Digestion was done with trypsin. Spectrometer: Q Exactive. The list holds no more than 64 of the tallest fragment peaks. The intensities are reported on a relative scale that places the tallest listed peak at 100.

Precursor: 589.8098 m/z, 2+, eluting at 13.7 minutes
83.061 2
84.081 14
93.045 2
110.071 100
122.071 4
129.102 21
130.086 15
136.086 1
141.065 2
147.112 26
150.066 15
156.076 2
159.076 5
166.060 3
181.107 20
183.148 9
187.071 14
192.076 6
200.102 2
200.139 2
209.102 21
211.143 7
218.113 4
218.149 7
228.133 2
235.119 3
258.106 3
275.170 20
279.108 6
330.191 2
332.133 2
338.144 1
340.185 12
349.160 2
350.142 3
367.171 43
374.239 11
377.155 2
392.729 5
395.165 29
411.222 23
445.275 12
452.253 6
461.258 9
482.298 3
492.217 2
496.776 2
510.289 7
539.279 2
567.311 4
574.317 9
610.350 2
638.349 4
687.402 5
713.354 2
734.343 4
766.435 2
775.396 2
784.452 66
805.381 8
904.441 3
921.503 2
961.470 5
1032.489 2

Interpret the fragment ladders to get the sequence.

Precursor at m/z 589.8098 and 2+, hence neutral mass 1177.605 Da.

y series from the C-terminal end, starting value H2O + H+ (19.018):
y1 147.112: +128.094 = K
y2 218.149: +71.037 = A
y3 275.170: +57.021 = G
y4 374.239: +99.069 = V
y5 445.275: +71.036 = A
y6 574.317: +129.042 = E
y7 687.402: +113.085 = L/I
y8 784.452: +97.050 = P
y9 921.503: +137.051 = H
The last y ion falls 257.11 short of MH+, which corresponds to a gap that fits A + W, or E + Q (order open)

b ladder as read from the N-terminus, with a proton (1.007) as the base:
b 187.071: +186.064 = a gap that fits W, or A + D, or E + G (order open)
b 258.106: +71.035 = A
b 395.165: +137.059 = H
b 492.217: +97.052 = P
b 734.343: +242.126 = a gap that fits E + L/I, or K + N (order open)
b 805.381: +71.038 = A
b 904.441: +99.060 = V
b 961.470: +57.029 = G
Last b ion to MH+ minus water: 199.13 = a gap that fits A + K (order open)

These singly charged ions give only part of the sequence: (186.064 Da)AHPLEAVGAK. Leu and Ile weigh the same, so both are written L.

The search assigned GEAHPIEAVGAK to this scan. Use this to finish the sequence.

GE accounts for the 186.064 gap (calc. 186.064).
The peptide's calculated mass is 1177.609 Da.

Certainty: 0.99
Annotated peaks:
ion	m/z
immonium K-NH3	84.08
immonium H	110.07
y1-H2O	129.10
y1-NH3	130.09
y1	147.11
a2	159.08
internal-AH-CO	181.11
internal-PI-CO	183.15
b2	187.07
y2-H2O	200.14
internal-AH	209.10
internal-PI	211.14
y2	218.15
internal-AVG	228.13
internal-HP	235.12
b3	258.11
y3	275.17
internal-EAH	338.14
internal-PIE	340.19
a4	367.17
y4	374.24
b4-H2O	377.16
y8 2+	392.73
b4	395.17
internal-PIEA	411.22
y5	445.28
y9-H2O 2+	452.25
y9 2+	461.26
b5	492.22
y10 2+	496.78
internal-PIEAV	510.29
internal-PIEAVG	567.31
y6	574.32
y7	687.40
b7	734.34
y8-H2O	766.44
y8	784.45
b8	805.38
b9	904.44
y9	921.50
b10	961.47